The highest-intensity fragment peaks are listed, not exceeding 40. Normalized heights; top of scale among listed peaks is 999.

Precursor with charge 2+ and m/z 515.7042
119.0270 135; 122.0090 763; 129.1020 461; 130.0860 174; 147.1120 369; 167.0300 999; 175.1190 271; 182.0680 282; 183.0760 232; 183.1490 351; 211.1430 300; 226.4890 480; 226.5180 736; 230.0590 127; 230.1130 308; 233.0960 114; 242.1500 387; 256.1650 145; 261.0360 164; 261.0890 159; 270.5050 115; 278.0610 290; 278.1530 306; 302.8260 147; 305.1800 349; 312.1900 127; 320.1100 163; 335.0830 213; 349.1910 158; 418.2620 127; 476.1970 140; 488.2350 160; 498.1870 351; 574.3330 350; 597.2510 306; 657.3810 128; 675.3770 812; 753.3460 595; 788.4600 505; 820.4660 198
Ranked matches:
1. C(mmts)QGVVC(mmts)AMK: 99%
Modified residues: methylthio (MMTS) blocking on C1 and methylthio (MMTS) blocking on C6
Elemental formula: C39H71N11O11S5
Calculated mass: 1029.3938 Da
Precursor error: +0.0 ppm
Bonds covered: 7 of 8
From protein: Cold shock domain-containing protein E1 (CSDE1, O75534)
Taxon: Homo sapiens
Residues the ladder does not order: C1-Q2
Fragment ions:
119.0270 135 unknown; 122.0090 763 a1; 129.1020 461 y1-H2O; 130.0860 174 y1-NH3; 147.1120 369 y1; 167.0300 999 unknown; 175.1190 271 unknown; 182.0680 282 unknown; 183.0760 232 unknown; 183.1490 351 unknown; 211.1430 300 unknown; 226.4890 480 unknown; 226.5180 736 unknown; 230.0590 127 unknown; 230.1130 308 unknown; 233.0960 114 unknown; 242.1500 387 unknown; 256.1650 145 int. GVV; 261.0360 164 b2-NH3; 261.0890 159 unknown; 270.5050 115 unknown; 278.0610 290 b2; 278.1530 306 y2; 302.8260 147 unknown; 305.1800 349 unknown; 312.1900 127 unknown; 320.1100 163 int. VC(mmts)A; 335.0830 213 b3; 349.1910 158 y3; 418.2620 127 unknown; 476.1970 140 unknown; 488.2350 160 unknown; 498.1870 351 y4; 574.3330 350 unknown; 597.2510 306 y5; 657.3810 128 unknown; 675.3770 812 unknown; 753.3460 595 y7; 788.4600 505 unknown; 820.4660 198 unknown

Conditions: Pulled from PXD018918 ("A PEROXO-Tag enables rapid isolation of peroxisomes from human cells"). Sample species: Homo sapiens. Conditions of this sample: strain: HEK293T; material: whole-cell lysate; extract: none (whole-cell digest); pool: Control-PEROXO and HA-PEROXO cells combined, high pH fractionated. Peptides were produced with trypsin as the protease. Spectrometer: Q Exactive HF-X.